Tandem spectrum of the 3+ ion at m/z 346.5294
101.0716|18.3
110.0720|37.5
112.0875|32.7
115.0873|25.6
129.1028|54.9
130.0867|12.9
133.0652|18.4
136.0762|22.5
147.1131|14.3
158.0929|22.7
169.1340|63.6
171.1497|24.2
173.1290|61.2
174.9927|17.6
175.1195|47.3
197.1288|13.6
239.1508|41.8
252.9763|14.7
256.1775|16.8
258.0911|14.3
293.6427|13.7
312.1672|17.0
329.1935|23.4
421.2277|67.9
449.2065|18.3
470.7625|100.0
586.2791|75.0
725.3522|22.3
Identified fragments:
470.7625	y8^2
586.2791	y5
421.2277	y7^2
169.1340	a2
175.1195	y1
112.0875	immonium R-17
329.1935	y3
158.0929	y1-17
725.3522	y6-17
312.1672	y3-17
256.1775	int VR
258.0911	int PC[+57.0215]
293.6427	y5^2
197.1288	b2
Proposed peptides: {"PVVRPC[+57.0215]PGR": 0.99}
Modified residues: carbamidomethylation on C6 | Elemental formula: C44H76N16O11S | Mass error: +6.1 ppm | Share of listed intensity explained: 58% | Bonds covered: 5 of 8 | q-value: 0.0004 | Termini: one end was not made by the enzyme

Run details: The biological material was derived from Equus caballus. The sample: material: synovial fluid; extract: native (no depletion). Digestion protease: trypsin. Source instrument: Q Exactive.